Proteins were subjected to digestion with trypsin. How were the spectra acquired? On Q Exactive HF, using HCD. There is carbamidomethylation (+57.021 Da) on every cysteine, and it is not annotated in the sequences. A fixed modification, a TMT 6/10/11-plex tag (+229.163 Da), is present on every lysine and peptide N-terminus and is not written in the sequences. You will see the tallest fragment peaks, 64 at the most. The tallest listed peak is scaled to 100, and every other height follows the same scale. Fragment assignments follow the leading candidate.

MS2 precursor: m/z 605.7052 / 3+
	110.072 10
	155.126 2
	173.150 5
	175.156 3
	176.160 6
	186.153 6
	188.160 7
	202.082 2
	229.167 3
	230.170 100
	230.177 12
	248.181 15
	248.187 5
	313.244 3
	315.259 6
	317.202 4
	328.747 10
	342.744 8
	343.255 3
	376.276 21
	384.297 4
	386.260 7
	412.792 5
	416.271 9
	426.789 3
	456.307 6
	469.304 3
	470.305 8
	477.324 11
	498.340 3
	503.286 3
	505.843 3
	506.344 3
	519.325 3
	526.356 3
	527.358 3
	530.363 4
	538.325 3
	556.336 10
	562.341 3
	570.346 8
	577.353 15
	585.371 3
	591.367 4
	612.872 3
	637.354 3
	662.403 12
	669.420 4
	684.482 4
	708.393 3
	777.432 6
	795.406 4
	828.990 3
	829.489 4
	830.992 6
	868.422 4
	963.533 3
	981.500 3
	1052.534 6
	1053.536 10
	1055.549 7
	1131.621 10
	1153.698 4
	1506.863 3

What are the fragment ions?
y1 +K (376.276), y2 +T (477.324), y3 +N (591.367), y4 +A (662.403), y5 +D (777.432), y7 +SV (963.533), y9 +PA (1131.621), b2 +PK (684.482), b2++ (342.744), b4++ +PA (426.789), b5++ +S (470.305), b7 +VD (1153.698), b7++ (577.353), b8++ +A (612.872), int(KPA) (526.356), tag ion (230.170)

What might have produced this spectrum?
{"PKPASVDANTK": 0.99}

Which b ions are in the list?
b2, b4, b5, b7 and b8.

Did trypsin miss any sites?
The peptide contains none.

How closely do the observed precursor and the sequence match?
Error +3.7 ppm vs. calculated m/z 605.7030.